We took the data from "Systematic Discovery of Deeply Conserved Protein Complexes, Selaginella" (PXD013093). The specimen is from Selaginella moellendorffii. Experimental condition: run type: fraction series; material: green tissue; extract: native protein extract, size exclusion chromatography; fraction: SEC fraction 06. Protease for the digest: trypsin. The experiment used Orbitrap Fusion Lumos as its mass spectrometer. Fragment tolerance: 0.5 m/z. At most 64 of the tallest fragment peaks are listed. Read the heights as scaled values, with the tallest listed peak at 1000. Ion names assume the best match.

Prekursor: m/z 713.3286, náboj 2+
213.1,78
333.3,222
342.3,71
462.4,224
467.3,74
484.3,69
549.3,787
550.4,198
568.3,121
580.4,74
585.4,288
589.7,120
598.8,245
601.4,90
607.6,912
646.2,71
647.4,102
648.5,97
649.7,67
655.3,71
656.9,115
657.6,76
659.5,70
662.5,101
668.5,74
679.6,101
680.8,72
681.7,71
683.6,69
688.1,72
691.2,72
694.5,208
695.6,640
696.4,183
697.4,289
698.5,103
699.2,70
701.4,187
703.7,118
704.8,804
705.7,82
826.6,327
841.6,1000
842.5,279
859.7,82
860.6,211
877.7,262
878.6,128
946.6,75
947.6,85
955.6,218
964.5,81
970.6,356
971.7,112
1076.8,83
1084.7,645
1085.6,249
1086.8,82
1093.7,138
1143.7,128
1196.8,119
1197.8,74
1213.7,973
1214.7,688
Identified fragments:
mz,ion
333.3,y3 +SAR
462.4,y4 +E
549.3,y5 +S
841.6,y7 +EY
970.6,y8 +E
1084.7,y9 +N
1213.7,y10 +E
607.6,y10++
656.9,y11++ +V
342.3,b3 +LVE
585.4,b5 +NE
877.7,b7 +EY
964.5,b8 +S
1093.7,b9 +E
694.5,y6-H2O
568.3,b5-NH3
697.4,b6-NH3
860.6,b7-NH3
946.6,b8-H2O
947.6,b8-NH3
704.8,parent-H2O++
550.4,y5 isotope
698.5,b6-NH3 isotope
842.5,y7 isotope
878.6,b7 isotope
971.7,y8 isotope
1085.6,y9 isotope
1214.7,y10 isotope
Rank 1: LVENEEYSESAR, secure, 99%
Modifications: none
Chemical formula: C59H92N16O25
Precursor error: +0.5 ppm
Cleavages seen: 8 of 11
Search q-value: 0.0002
Measured neutral mass: 1424.643 Da